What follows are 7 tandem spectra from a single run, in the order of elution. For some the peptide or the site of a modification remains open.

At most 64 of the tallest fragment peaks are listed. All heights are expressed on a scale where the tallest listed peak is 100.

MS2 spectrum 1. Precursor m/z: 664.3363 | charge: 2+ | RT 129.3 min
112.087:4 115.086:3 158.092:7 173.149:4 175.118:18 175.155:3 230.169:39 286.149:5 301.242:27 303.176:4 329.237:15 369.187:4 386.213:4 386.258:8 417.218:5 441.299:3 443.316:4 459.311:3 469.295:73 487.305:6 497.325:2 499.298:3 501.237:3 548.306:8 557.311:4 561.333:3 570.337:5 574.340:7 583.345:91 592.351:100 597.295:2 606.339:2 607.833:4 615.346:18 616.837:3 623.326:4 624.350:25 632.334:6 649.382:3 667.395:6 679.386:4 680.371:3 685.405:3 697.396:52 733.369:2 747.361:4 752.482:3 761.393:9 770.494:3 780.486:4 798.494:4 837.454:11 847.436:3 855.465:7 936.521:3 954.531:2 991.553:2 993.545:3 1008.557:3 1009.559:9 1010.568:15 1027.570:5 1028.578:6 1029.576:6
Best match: [+229.1629]-VGT[+79.9663]PTLM[+15.9949]GAR
Est. probability: 98%
Taxon: Chlamydomonas reinhardtii
Identified fragments:
112.087 4 Imm-R-NH3
115.086 3 ?
158.092 7 y1-NH3
173.149 4 ?
175.118 18 y1
175.155 3 ?
230.169 39 whole tag
286.149 5 y3-NH3
301.242 27 a1
303.176 4 y3
329.237 15 b1
369.187 4 ?
386.213 4 y4-CH4SO
386.258 8 b2
417.218 5 ?
441.299 3 ?
443.316 4 ?
459.311 3 ?
469.295 73 b3-H3PO4
487.305 6 ?
497.325 2 ?
499.298 3 y5-CH4SO
501.237 3 ?
548.306 8 ?
557.311 4 ?
561.333 3 ?
570.337 5 ?
574.340 7 ?
583.345 91 ?
592.351 100 ?
597.295 2 ?
606.339 2 ?
607.833 4 ?
615.346 18 parent-H3PO4++
616.837 3 ?
623.326 4 ?
624.350 25 ?
632.334 6 parent-CH4SO++
649.382 3 ?
667.395 6 b5-H3PO4
679.386 4 ?
680.371 3 ?
685.405 3 ?
697.396 52 y7-CH4SO
733.369 2 ?
747.361 4 b5-H2O
752.482 3 ?
761.393 9 y7
770.494 3 ?
780.486 4 ?
798.494 4 ?
837.454 11 ?
847.436 3 ?
855.465 7 ?
936.521 3 ?
954.531 2 ?
991.553 2 ?
993.545 3 ?
1008.557 3 ?
1009.559 9 ?
1010.568 15 ?
1027.570 5 ?
1028.578 6 ?
1029.576 6 ?

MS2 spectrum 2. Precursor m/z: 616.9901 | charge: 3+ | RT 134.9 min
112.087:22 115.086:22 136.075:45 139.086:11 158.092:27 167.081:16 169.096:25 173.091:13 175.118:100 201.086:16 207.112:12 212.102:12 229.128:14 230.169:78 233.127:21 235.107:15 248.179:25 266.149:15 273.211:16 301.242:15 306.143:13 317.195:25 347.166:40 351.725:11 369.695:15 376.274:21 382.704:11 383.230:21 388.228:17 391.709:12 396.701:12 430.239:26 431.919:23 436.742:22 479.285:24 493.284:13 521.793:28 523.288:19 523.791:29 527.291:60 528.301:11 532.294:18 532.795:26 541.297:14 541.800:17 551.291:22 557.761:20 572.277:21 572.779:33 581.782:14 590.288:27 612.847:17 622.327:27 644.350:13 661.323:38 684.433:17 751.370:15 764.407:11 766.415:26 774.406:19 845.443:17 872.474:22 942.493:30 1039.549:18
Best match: [+229.1629]-RSSTPGGLGLS[+79.9663]PPASR
Est. probability: 90%
Taxon: Chlamydomonas reinhardtii
Identified fragments:
112.087 22 Imm-R-NH3
115.086 22 ?
136.075 45 ?
139.086 11 ?
158.092 27 y1-NH3
167.081 16 ?
169.096 25 ?
173.091 13 ?
175.118 100 y1
201.086 16 ?
207.112 12 y4-NH3++
212.102 12 int PGG
229.128 14 ?
230.169 78 whole tag
233.127 21 ?
235.107 15 ?
248.179 25 ?
266.149 15 int PPA
273.211 16 ?
301.242 15 ?
306.143 13 ?
317.195 25 ?
347.166 40 ?
351.725 11 ?
369.695 15 ?
376.274 21 ?
382.704 11 ?
383.230 21 ?
388.228 17 ?
391.709 12 ?
396.701 12 ?
430.239 26 y4
431.919 23 ?
436.742 22 b7++
479.285 24 ?
493.284 13 b8++
521.793 28 b9++
523.288 19 ?
523.791 29 ?
527.291 60 y5
528.301 11 ?
532.294 18 ?
532.795 26 ?
541.297 14 ?
541.800 17 ?
551.291 22 ?
557.761 20 ?
572.277 21 ?
572.779 33 ?
581.782 14 ?
590.288 27 ?
612.847 17 b11-H3PO4++
622.327 27 ?
644.350 13 b4-NH3
661.323 38 ?
684.433 17 ?
751.370 15 ?
764.407 11 ?
766.415 26 y8-H3PO4
774.406 19 ?
845.443 17 ?
872.474 22 b7
942.493 30 ?
1039.549 18 ?

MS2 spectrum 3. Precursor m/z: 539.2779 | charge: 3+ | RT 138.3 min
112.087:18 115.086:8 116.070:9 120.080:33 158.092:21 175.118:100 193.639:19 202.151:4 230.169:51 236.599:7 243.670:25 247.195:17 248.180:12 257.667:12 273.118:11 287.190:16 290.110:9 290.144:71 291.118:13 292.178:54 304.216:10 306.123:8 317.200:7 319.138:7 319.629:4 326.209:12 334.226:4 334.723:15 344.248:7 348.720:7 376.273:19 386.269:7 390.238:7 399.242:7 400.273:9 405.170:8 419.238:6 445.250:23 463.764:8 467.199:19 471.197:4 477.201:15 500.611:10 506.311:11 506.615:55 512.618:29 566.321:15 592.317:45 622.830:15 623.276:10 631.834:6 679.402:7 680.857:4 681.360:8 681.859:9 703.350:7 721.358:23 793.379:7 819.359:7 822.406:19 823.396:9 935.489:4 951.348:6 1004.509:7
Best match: [+229.1629]-RQS[+79.9663]LTEFGNVR
Est. probability: 99%
Taxon: Chlamydomonas reinhardtii
Identified fragments:
112.087 18 Imm-R-NH3
115.086 8 ?
116.070 9 ?
120.080 33 Imm-F
158.092 21 y1-NH3
175.118 100 y1
193.639 19 b1++
202.151 4 ?
230.169 51 whole tag
236.599 7 ?
243.670 25 ?
247.195 17 ?
248.180 12 ?
257.667 12 b2++
273.118 11 ?
287.190 16 ?
290.110 9 ?
290.144 71 ?
291.118 13 ?
292.178 54 b3-H3PO4++
304.216 10 ?
306.123 8 ?
317.200 7 ?
319.138 7 int FGN
319.629 4 ?
326.209 12 ?
334.226 4 ?
334.723 15 ?
344.248 7 ?
348.720 7 b4-H3PO4++
376.273 19 ?
386.269 7 b1
390.238 7 ?
399.242 7 b5-H3PO4++
400.273 9 ?
405.170 8 ?
419.238 6 ?
445.250 23 y4
463.764 8 b6-H3PO4++
467.199 19 ?
471.197 4 ?
477.201 15 ?
500.611 10 ?
506.311 11 ?
506.615 55 parent-H3PO4+++
512.618 29 ?
566.321 15 ?
592.317 45 y5
622.830 15 b9-H3PO4++
623.276 10 ?
631.834 6 ?
679.402 7 ?
680.857 4 ?
681.360 8 ?
681.859 9 ?
703.350 7 y6-H2O
721.358 23 y6
793.379 7 ?
819.359 7 ?
822.406 19 y7
823.396 9 ?
935.489 4 y8
951.348 6 ?
1004.509 7 y9-H3PO4

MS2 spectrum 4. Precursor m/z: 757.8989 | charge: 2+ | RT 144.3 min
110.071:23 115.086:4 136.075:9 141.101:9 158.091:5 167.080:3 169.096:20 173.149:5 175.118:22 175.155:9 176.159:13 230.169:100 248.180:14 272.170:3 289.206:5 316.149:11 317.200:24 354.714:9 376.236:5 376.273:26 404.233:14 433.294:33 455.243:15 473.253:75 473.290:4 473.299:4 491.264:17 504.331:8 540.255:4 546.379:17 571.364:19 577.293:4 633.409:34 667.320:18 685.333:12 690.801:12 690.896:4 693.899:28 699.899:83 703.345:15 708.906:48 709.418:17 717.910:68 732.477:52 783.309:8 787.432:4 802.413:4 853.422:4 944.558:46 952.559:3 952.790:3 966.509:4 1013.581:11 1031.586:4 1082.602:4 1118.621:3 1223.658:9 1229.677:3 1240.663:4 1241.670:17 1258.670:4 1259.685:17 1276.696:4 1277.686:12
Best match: [+229.1629]-SSS[+79.9663]PDVSLGK[+229.1629]
Est. probability: 98%
Taxon: Chlamydomonas reinhardtii
Identified fragments:
110.071 23 ?
115.086 4 ?
136.075 9 ?
141.101 9 ?
158.091 5 ?
167.080 3 ?
169.096 20 ?
173.149 5 ?
175.118 22 ?
175.155 9 ?
176.159 13 ?
230.169 100 whole tag
248.180 14 ?
272.170 3 ?
289.206 5 a1
316.149 11 ?
317.200 24 b1
354.714 9 ?
376.236 5 a2
376.273 26 y1
404.233 14 b2
433.294 33 y2
455.243 15 ?
473.253 75 b3-H3PO4
473.290 4 ?
473.299 4 ?
491.264 17 ?
504.331 8 ?
540.255 4 ?
546.379 17 y3
571.364 19 ?
577.293 4 ?
633.409 34 y4
667.320 18 ?
685.333 12 b5-H3PO4
690.801 12 ?
690.896 4 ?
693.899 28 ?
699.899 83 ?
703.345 15 ?
708.906 48 parent-H3PO4++
709.418 17 ?
717.910 68 ?
732.477 52 y5
783.309 8 b5
787.432 4 ?
802.413 4 ?
853.422 4 ?
944.558 46 y7
952.559 3 ?
952.790 3 ?
966.509 4 ?
1013.581 11 y8-H3PO4
1031.586 4 ?
1082.602 4 ?
1118.621 3 ?
1223.658 9 ?
1229.677 3 ?
1240.663 4 ?
1241.670 17 ?
1258.670 4 ?
1259.685 17 ?
1276.696 4 ?
1277.686 12 ?

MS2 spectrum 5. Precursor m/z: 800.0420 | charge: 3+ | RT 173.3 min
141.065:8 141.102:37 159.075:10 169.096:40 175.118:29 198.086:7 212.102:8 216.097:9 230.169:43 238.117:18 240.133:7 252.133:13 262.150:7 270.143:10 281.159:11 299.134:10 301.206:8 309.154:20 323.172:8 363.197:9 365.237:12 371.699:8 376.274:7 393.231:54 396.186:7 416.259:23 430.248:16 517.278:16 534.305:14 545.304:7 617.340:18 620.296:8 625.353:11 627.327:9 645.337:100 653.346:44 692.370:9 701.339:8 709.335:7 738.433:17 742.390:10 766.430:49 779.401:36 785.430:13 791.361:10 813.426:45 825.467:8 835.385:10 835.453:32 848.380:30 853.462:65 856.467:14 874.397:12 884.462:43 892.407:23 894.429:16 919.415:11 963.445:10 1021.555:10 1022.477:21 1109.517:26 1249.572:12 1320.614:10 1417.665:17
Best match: [+229.1629]-YPYLSPATGGTAGGGTS[+79.9663]TSTSR
Est. probability: 45%
Lower-ranked matches: [+229.1629]-YPYLSPATGGTAGGGTSTS[+79.9663]TSR, probability 25%; [+229.1629]-YPYLSPATGGTAGGGTST[+79.9663]STSR, probability 15%; [+229.1629]-YPYLSPATGGTAGGGT[+79.9663]STSTSR, probability 5%
Too few site-determining ions to place the modification firmly.
Taxon: Chlamydomonas reinhardtii
Identified fragments, assuming the first:
141.065 8 ?
141.102 37 ?
159.075 10 ?
169.096 40 ?
175.118 29 y1
198.086 7 int TGG-H2O
212.102 8 ?
216.097 9 int TGG
230.169 43 whole tag
238.117 18 ?
240.133 7 ?
252.133 13 int PAT-H2O
262.150 7 y2
270.143 10 int PAT
281.159 11 ?
299.134 10 ?
301.206 8 ?
309.154 20 ?
323.172 8 ?
363.197 9 y3
365.237 12 a1
371.699 8 ?
376.274 7 ?
393.231 54 b1
396.186 7 ?
416.259 23 ?
430.248 16 ?
517.278 16 ?
534.305 14 ?
545.304 7 ?
617.340 18 ?
620.296 8 y6-H3PO4
625.353 11 a3
627.327 9 ?
645.337 100 ?
653.346 44 b3
692.370 9 ?
701.339 8 ?
709.335 7 ?
738.433 17 a4
742.390 10 ?
766.430 49 b4
779.401 36 ?
785.430 13 ?
791.361 10 ?
813.426 45 ?
825.467 8 a5
835.385 10 y9-H3PO4
835.453 32 b5-H2O
848.380 30 ?
853.462 65 b5
856.467 14 ?
874.397 12 ?
884.462 43 ?
892.407 23 y10-H3PO4
894.429 16 ?
919.415 11 ?
963.445 10 y11-H3PO4
1021.555 10 b7
1022.477 21 ?
1109.517 26 ?
1249.572 12 ?
1320.614 10 ?
1417.665 17 ?

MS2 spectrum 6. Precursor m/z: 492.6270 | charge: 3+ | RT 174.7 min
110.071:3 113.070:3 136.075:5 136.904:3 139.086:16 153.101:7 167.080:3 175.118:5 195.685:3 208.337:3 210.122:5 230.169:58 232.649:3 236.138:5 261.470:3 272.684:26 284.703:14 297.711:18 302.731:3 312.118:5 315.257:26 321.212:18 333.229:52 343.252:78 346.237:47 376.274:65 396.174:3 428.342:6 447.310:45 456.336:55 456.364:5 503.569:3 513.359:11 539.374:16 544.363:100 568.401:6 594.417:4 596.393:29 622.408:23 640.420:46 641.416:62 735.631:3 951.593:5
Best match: [+229.1629]-LLTT[+79.9663]PPPAK[+229.1629]
Est. probability: 50%
Lower-ranked matches: [+229.1629]-LLT[+79.9663]TPPPAK[+229.1629], probability 50%
Too few site-determining ions to place the modification firmly.
Taxon: Chlamydomonas reinhardtii
Identified fragments, assuming the first:
110.071 3 ?
113.070 3 ?
136.075 5 ?
136.904 3 ?
139.086 16 ?
153.101 7 ?
167.080 3 ?
175.118 5 ?
195.685 3 ?
208.337 3 ?
210.122 5 ?
230.169 58 whole tag
232.649 3 ?
236.138 5 ?
261.470 3 ?
272.684 26 y3++
284.703 14 ?
297.711 18 ?
302.731 3 ?
312.118 5 ?
315.257 26 a1
321.212 18 y4++
333.229 52 ?
343.252 78 b1
346.237 47 ?
376.274 65 y1
396.174 3 ?
428.342 6 a2
447.310 45 y2
456.336 55 b2
456.364 5 ?
503.569 3 ?
513.359 11 ?
539.374 16 b3-H2O
544.363 100 y3
568.401 6 ?
594.417 4 ?
596.393 29 ?
622.408 23 ?
640.420 46 b4-H3PO4
641.416 62 y4
735.631 3 ?
951.593 5 ?

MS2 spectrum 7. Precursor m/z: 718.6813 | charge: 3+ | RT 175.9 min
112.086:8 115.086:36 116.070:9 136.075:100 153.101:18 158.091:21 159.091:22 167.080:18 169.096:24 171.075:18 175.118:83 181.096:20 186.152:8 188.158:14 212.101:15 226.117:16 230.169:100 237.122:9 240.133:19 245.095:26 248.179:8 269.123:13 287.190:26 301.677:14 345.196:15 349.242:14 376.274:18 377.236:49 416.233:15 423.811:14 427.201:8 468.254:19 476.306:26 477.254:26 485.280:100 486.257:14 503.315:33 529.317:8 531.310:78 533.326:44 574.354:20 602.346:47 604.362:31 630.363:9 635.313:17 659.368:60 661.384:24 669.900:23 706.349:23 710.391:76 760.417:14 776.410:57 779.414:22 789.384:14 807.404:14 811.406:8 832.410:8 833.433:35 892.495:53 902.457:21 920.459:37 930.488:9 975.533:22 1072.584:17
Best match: [+229.1629]-FVGAGDGSPM[+15.9949]LS[+79.9663]PQPAAAR
Est. probability: 99%
Taxon: Chlamydomonas reinhardtii
Identified fragments:
112.086 8 Imm-R-NH3
115.086 36 ?
116.070 9 ?
136.075 100 ?
153.101 18 ?
158.091 21 y1-NH3
159.091 22 ?
167.080 18 ?
169.096 24 ?
171.075 18 ?
175.118 83 y1
181.096 20 ?
186.152 8 ?
188.158 14 ?
212.101 15 ?
226.117 16 ?
230.169 100 whole tag
237.122 9 ?
240.133 19 int PAA
245.095 26 ?
248.179 8 ?
269.123 13 ?
287.190 26 ?
301.677 14 ?
345.196 15 ?
349.242 14 a1
376.274 18 ?
377.236 49 b1
416.233 15 ?
423.811 14 ?
427.201 8 ?
468.254 19 y5-NH3
476.306 26 b2
477.254 26 ?
485.280 100 y5
486.257 14 ?
503.315 33 ?
529.317 8 ?
531.310 78 ?
533.326 44 b3
574.354 20 ?
602.346 47 ?
604.362 31 b4
630.363 9 ?
635.313 17 ?
659.368 60 ?
661.384 24 b5
669.900 23 ?
706.349 23 ?
710.391 76 y7
760.417 14 ?
776.410 57 b6
779.414 22 y8-H3PO4
789.384 14 ?
807.404 14 ?
811.406 8 ?
832.410 8 ?
833.433 35 b7
892.495 53 y9-H3PO4
902.457 21 b8-H2O
920.459 37 b8
930.488 9 ?
975.533 22 ?
1072.584 17 ?

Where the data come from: Source species: Chlamydomonas reinhardtii. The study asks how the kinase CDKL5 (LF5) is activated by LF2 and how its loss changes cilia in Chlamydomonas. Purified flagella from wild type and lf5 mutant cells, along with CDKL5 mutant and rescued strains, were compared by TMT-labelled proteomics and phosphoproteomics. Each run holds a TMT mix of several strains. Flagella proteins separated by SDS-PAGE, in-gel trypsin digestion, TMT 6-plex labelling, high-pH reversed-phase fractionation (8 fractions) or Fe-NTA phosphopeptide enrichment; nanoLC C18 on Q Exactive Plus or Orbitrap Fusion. The sample: method: TMT 6-plex, Q Exactive Plus. Digestion of the proteins employed trypsin. Acquired with HCD fragmentation.